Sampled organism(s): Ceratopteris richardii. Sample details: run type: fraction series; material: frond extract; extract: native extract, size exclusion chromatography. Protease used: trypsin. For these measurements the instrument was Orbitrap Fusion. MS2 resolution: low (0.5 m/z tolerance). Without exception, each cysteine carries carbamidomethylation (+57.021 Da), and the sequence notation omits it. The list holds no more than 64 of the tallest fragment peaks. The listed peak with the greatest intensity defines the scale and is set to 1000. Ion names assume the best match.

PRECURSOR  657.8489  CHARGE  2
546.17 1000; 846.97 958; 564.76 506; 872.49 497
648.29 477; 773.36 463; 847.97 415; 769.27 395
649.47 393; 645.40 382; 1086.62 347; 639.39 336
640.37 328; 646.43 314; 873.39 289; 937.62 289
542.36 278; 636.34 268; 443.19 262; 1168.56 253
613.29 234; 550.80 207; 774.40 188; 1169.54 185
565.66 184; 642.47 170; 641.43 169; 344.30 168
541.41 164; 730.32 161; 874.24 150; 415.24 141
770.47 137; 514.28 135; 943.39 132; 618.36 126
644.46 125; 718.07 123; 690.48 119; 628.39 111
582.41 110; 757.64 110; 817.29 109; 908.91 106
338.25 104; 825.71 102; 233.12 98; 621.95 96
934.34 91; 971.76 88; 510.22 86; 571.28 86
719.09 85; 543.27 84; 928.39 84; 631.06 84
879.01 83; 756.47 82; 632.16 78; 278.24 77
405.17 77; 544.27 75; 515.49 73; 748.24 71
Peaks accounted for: {"y5": 546.17, "y6": 645.40, "y7": 773.36, "y8": 872.49, "y9": 971.76, "y10": 1086.62, "b4": 443.19, "b5": 542.36, "b7": 769.27, "b11": 1168.56, "y6-NH3": 628.39, "y7-NH3": 756.47, "a4": 415.24, "a5": 514.28, "b3 or y3-NH3": 344.30, "b5 isotope": 543.27, "y7 isotope": 774.40, "y8 isotope": 873.39, "b11 isotope": 1169.54}
Interpretation: VEDVVQVGQDVK
Est. probability: 0.99
Share of listed intensity explained: 39%
Backbone bonds with an ion: 7 of 11
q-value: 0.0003
Species: Ceratopteris richardii